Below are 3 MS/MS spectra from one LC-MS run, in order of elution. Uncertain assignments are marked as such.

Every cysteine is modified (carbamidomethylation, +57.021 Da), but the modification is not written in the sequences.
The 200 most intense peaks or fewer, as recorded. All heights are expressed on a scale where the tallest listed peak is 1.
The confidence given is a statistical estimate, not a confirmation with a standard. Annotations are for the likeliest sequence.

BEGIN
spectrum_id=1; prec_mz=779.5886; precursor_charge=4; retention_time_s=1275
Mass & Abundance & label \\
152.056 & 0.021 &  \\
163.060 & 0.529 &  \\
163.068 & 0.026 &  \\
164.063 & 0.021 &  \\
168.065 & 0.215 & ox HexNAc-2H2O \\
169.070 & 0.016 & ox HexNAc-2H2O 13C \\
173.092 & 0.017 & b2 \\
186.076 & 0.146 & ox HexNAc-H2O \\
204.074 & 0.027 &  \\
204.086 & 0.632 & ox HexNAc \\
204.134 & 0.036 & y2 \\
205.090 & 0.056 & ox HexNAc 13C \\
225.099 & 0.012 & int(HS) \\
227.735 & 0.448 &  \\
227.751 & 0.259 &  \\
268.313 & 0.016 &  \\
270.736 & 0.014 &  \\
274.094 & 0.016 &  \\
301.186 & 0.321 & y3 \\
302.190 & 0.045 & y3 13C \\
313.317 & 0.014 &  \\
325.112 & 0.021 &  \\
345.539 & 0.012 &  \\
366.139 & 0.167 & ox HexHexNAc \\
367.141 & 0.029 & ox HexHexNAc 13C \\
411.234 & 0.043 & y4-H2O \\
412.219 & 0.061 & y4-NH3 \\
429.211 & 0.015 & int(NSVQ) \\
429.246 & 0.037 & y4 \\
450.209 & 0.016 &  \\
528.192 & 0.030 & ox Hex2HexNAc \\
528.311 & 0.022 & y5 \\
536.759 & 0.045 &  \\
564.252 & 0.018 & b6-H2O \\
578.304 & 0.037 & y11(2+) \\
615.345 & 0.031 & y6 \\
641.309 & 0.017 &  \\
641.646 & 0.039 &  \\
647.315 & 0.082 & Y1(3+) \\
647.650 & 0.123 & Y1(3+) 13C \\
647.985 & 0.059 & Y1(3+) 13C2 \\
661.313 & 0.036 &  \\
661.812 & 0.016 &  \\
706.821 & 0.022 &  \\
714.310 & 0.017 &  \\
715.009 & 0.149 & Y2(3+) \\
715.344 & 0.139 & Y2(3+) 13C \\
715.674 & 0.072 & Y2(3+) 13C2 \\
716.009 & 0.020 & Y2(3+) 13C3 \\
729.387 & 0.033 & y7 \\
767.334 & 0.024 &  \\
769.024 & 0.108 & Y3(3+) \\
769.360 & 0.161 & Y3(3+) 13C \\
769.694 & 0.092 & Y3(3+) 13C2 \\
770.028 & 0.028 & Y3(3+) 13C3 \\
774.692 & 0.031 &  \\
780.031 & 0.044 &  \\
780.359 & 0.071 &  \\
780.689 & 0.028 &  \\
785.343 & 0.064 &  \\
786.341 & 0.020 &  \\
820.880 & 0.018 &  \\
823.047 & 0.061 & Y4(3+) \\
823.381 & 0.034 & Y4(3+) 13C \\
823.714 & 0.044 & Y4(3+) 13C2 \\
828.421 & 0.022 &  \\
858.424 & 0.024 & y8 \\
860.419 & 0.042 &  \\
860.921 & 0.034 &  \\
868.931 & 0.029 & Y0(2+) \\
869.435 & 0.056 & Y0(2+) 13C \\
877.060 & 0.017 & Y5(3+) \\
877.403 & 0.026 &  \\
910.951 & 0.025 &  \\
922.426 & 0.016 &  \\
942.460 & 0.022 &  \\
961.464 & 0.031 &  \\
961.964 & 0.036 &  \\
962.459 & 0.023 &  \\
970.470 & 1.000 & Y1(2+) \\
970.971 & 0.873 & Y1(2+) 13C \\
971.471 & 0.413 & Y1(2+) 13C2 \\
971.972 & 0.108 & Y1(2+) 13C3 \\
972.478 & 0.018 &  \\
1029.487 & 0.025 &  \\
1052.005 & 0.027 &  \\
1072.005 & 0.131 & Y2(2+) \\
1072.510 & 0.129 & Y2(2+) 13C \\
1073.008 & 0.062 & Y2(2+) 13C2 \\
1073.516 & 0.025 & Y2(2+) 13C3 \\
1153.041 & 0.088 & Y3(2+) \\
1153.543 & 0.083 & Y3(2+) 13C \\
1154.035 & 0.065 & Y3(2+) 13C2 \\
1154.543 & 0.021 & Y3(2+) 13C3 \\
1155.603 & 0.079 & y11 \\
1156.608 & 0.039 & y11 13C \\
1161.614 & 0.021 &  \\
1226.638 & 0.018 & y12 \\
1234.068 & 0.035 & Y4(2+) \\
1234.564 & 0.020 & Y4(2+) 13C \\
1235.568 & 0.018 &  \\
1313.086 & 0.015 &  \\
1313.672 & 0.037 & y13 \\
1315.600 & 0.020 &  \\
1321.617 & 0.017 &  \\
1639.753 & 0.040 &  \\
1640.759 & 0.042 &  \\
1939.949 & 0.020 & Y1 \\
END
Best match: TAN[Glycan:HexNAc2Hex6]HSAPSLENSVQPGK
Est. probability: 90%

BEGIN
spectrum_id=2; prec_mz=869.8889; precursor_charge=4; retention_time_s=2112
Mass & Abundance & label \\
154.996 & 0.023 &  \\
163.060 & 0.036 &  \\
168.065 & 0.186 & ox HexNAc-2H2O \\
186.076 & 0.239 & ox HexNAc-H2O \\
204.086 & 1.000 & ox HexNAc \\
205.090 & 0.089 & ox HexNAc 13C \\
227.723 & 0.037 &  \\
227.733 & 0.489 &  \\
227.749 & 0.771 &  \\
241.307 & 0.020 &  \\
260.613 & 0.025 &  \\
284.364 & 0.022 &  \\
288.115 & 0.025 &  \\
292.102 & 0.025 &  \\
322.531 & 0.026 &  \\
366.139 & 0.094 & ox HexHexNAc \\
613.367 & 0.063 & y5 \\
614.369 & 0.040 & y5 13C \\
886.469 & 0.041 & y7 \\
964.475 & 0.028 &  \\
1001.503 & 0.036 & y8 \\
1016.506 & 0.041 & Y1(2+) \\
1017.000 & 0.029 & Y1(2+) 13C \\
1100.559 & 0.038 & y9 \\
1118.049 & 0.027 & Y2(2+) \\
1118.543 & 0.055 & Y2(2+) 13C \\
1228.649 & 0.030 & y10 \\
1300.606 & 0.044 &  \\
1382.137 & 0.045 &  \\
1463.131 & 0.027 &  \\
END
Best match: SGGNATLQVDSWPVIER plus an N-glycan near 1648 Da; its composition is open
Est. probability: 90%

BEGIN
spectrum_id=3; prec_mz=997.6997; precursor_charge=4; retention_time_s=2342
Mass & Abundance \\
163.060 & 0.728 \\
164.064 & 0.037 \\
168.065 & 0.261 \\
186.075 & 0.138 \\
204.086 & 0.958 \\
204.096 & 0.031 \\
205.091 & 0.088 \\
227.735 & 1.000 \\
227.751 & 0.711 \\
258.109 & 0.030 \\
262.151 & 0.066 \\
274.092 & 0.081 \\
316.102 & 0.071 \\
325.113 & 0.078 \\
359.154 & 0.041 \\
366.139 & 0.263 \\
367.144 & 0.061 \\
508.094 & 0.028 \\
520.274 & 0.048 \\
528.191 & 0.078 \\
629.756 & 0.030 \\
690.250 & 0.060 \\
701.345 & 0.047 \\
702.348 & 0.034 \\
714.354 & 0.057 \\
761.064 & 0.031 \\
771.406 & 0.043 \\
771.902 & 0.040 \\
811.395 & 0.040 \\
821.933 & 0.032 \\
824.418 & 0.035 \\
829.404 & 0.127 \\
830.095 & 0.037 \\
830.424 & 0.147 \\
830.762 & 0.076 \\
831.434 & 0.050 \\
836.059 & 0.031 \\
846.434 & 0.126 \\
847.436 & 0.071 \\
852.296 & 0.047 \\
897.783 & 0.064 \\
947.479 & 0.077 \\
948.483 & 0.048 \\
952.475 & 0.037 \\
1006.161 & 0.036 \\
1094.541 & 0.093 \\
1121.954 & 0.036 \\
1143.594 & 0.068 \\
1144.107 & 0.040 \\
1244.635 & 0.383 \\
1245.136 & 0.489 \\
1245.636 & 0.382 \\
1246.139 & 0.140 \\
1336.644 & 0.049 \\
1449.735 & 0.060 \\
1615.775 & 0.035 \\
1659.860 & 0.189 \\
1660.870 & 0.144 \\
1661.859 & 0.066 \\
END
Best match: unassigned

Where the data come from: The protease used was trypsin. The spectra were recorded with HCD fragmentation.